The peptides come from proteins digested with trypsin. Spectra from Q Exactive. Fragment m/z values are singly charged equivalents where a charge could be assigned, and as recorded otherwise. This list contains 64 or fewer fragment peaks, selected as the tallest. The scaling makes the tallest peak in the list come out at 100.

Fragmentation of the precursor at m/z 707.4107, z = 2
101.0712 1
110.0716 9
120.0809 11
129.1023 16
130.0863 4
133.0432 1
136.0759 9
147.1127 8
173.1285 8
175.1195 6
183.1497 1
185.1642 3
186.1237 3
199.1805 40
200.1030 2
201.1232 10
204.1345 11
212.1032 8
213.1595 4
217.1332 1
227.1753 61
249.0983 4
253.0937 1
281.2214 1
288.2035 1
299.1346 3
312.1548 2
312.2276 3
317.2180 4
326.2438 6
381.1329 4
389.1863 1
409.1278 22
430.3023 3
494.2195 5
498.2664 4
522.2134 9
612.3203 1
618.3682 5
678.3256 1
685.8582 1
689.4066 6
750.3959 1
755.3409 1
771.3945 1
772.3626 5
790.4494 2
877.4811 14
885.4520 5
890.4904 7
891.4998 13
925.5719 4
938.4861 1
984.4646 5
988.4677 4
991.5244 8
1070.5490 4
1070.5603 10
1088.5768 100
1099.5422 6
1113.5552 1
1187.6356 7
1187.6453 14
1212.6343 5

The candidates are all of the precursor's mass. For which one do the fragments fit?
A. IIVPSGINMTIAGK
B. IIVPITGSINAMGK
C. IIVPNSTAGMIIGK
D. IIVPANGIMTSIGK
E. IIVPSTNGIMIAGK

It is C, IIVPNSTAGMIIGK.

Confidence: 0.99
Interpreted peaks: 129.1023 y1-18, 130.0863 y1-17, 147.1127 y1, 185.1642 internal-IV-28, 186.1237 y2-18, 199.1805 a2, 204.1345 y2, 212.1032 internal-PN, 213.1595 internal-IV, 227.1753 b2, 299.1346 internal-PNS, 317.2180 y3, 326.2438 b3, 430.3023 y4, 618.3682 y6, 689.4066 y7, 790.4494 y8, 877.4811 y9, 991.5244 y10, 1070.5603 y11-18, 1088.5768 y11, 1187.6453 y12